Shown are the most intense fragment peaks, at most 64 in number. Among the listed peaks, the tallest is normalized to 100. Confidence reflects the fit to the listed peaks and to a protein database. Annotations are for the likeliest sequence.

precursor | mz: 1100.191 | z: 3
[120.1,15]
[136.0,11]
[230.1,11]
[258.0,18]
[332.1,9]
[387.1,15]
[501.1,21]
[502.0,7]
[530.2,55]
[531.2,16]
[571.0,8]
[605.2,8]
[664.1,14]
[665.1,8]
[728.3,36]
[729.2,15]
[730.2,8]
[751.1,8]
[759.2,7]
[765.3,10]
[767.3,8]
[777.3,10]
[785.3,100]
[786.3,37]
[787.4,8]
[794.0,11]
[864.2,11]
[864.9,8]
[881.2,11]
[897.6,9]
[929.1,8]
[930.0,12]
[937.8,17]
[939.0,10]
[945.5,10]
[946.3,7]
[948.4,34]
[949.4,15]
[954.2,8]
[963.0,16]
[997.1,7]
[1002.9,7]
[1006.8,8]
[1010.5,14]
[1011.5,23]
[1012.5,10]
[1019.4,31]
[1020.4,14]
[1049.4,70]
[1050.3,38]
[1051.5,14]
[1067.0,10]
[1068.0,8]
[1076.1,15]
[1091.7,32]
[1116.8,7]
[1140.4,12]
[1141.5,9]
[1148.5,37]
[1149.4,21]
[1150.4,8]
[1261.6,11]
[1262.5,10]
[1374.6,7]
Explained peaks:
ion	m/z
y3 +GQK	332.1
y5 +PT	530.2
y7 +PT	728.3
y8 +G	785.3
y9 +Y	948.4
y10 +T	1049.4
y11 +V	1148.5
y12 +L	1261.6
y17++	963.0
y18++ +S	1006.8
b7	765.3
b9 +FV	1011.5
b10 +E	1140.4
b10++	571.0
b12 +FS	1374.6
b15++ +PC[Carbamidomethyl]E	881.2
b16++ +N	937.8
b17++ +Y	1019.4
b18++ +L	1076.1
y2-NH3	258.0
y8-H2O	767.3
b16-H2O++	929.1
b17-H2O++	1010.5
b18-H2O++	1067.0
imm. Y	136.0
y5 M+1	531.2
y7 M+1	729.2
y8 M+1	786.3
y9 M+1	949.4
b9 M+1	1012.5
y10 M+1	1050.3
b10 M+1	1141.5
y11 M+1	1149.4
y12 M+1	1262.5
Assignment: FPHPGTQFVEFSPC[Carbamidomethyl]ENYLVTYGPTPTGQK - confident
PTMs: carbamidomethylation on C14 | Molecular formula: C152H216N36O45S | Intensity explained: 70% | Cleavages seen: 15 of 28 | Order not shown by the fragments: F1-Q7, F8-V9, P13-E15, P23-T24, P25-T26, G27-K29

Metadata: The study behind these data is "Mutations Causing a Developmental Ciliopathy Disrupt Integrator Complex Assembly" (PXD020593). Species in the dataset: Drosophila melanogaster and Homo sapiens. Protein cleavage by trypsin. The instrument was Orbitrap Fusion. Fragments were measured at unit resolution, so match them within 0.5 m/z.